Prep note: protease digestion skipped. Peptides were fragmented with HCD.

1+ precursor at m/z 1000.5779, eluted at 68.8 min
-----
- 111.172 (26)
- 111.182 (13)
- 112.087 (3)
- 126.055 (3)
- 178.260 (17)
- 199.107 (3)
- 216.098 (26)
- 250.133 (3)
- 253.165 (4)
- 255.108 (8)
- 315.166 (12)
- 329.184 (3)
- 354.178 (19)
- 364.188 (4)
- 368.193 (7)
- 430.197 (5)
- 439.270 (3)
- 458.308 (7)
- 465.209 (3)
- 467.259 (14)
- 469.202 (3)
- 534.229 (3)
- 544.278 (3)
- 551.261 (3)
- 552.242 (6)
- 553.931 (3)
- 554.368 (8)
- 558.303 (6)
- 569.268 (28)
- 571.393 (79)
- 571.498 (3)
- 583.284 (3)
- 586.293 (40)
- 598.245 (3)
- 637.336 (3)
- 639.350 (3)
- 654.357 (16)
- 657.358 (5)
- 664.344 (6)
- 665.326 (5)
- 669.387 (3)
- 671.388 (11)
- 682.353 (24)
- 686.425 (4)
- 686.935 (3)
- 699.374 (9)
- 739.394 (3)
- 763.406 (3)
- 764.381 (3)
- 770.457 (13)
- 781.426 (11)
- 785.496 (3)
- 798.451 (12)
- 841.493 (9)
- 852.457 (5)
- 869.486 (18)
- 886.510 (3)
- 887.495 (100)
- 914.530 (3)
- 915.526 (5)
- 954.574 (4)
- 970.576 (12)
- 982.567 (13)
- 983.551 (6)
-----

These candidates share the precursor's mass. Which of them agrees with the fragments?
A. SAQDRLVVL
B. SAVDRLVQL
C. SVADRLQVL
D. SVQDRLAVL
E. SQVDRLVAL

E fits best. b and y ions that find a matching peak: 1 for A, 1 for B, 1 for C, 7 for D and 10 for E.

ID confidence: 0.99
Ions assigned:
y5	571.393
y6	686.425
y7	785.496
b2	216.098
b3	315.166
b4	430.197
b5	586.293
b6	699.374
b7	798.451
b8	869.486
y5-NH3	554.368
y6-NH3	669.387
b5-NH3	569.268
b6-NH3	682.353
b7-NH3	781.426
b8-NH3	852.457
a5	558.303
a6	671.388
a7	770.457
a8	841.493
p-H2O	982.567
p-NH3	983.551
imm(R-NH3)	112.087